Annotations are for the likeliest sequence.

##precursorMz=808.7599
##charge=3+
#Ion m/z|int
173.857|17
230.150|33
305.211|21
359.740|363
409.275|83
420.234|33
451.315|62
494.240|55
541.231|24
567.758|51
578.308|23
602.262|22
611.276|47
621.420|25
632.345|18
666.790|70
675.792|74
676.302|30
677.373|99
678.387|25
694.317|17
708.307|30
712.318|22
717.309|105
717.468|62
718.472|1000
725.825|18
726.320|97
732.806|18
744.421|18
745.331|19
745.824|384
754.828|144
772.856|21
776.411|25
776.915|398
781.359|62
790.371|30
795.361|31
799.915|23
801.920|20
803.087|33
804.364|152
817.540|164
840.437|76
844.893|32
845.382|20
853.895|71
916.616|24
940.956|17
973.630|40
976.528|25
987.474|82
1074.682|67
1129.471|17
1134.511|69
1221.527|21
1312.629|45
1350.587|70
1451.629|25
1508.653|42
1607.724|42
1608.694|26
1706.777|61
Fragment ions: 451.32 y1 +K[iTRAQ8plex], 621.42 y3 +GL, 718.47 y4 +P, 359.74 y4(2+), 817.54 y5 +V, 409.28 y5(2+), 916.62 y6 +V, 973.63 y7 +G, 1074.68 y8 +T, 420.23 b1 +[iTRAQ8plex]-D, 578.31 b3 +GT, 677.37 b4 +V, 840.44 b5 +Y, 987.47 b6 +M[Oxidation], 1134.51 b7 +M[Oxidation], 1221.53 b8 +S, 1350.59 b9 +E, 1451.63 b10 +T, 1508.65 b11 +G, 1607.72 b12 +V, 1706.78 b13 +V, 803.09 p-17(3+), 305.21 tag ion
Candidate: [iTRAQ8plex]-DGTVYM[Oxidation]M[Oxidation]SETGVVPGLK[iTRAQ8plex]
Estimated probability: 0.99
Molecular formula: C91[13C]14H174N24[15N]2O34S2; Theoretical neutral mass: 2423.2538 Da; Order taken from the database: G2-T3, G15-L16

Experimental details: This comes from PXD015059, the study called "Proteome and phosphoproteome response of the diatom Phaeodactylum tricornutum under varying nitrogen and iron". The sample was taken from Phaeodactylum tricornutum. Recorded for this sample: material: cells. The digesting enzyme was trypsin. Instrument for these spectra: LTQ Orbitrap Velos.